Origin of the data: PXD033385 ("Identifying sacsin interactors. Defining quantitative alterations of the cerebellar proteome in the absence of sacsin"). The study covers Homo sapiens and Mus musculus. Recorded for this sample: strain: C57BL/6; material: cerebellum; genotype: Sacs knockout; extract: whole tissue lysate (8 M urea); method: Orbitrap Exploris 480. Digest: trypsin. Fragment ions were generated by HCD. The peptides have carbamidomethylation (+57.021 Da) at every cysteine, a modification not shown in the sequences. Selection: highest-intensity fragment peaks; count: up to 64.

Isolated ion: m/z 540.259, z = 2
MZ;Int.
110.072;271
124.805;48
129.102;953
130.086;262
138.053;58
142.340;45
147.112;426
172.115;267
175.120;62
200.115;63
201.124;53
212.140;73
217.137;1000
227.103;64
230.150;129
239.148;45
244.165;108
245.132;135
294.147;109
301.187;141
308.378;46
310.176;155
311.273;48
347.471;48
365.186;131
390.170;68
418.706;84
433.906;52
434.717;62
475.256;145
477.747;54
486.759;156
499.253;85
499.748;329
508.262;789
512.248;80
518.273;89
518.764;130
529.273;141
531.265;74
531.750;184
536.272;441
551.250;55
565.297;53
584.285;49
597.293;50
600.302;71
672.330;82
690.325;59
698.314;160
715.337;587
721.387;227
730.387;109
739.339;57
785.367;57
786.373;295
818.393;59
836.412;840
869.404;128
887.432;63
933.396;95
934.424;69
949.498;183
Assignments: 147.11: y1; 294.15: y2; 365.19: y3; 551.25: y5; 200.12: b1; 529.27: b4; 600.30: b5; 715.34: b6; 786.37: b7; 129.10: y1-H2O; 130.09: y1-NH3; 230.15: y2-CH4SO; 301.19: y3-CH4SO; 512.25: b4-NH3; 698.31: b6-NH3; 508.26: p-CH4SO^2+; 531.75: p-NH3^2+
Assignment: [+43.0058]-RLTDADAM[+15.9949]K (prob. 0.80)